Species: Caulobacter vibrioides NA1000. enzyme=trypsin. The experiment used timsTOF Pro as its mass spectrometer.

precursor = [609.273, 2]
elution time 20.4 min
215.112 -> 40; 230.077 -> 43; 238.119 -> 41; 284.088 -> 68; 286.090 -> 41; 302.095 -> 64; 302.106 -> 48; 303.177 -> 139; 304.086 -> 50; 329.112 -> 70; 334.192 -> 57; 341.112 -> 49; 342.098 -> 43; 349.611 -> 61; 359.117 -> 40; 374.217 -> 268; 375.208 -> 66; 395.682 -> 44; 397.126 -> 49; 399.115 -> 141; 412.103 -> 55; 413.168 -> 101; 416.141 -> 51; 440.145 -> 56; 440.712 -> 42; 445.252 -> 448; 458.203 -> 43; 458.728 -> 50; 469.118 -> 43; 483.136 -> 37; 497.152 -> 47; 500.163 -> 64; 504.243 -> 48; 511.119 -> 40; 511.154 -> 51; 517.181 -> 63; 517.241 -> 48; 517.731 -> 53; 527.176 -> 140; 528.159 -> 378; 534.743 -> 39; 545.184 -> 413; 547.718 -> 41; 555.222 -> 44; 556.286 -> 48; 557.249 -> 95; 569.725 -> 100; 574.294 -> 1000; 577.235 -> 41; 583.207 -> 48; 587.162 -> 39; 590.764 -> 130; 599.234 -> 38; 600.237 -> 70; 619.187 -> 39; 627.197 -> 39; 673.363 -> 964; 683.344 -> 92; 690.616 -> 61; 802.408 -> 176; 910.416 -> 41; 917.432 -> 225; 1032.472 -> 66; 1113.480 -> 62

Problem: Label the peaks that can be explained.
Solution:
m/z 574.294: y6
m/z 673.363: y7
m/z 445.252: y5
m/z 545.184: b5
m/z 528.159: b5-NH3
m/z 374.217: y4
m/z 802.408: y8
m/z 399.115: b4-NH3
m/z 527.176: b5-H2O
m/z 303.177: y3
m/z 284.088: b3-H2O
m/z 302.095: b3
m/z 416.141: b4
m/z 458.728: y9^2+
m/z 341.112: int DNE-H2O
m/z 556.286: y6-H2O
m/z 230.077: int DN
m/z 215.112: y2-NH3
m/z 359.117: int DNE

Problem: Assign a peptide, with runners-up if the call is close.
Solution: DADNEVEAAAGR (firm)

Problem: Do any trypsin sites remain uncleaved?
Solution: No, none.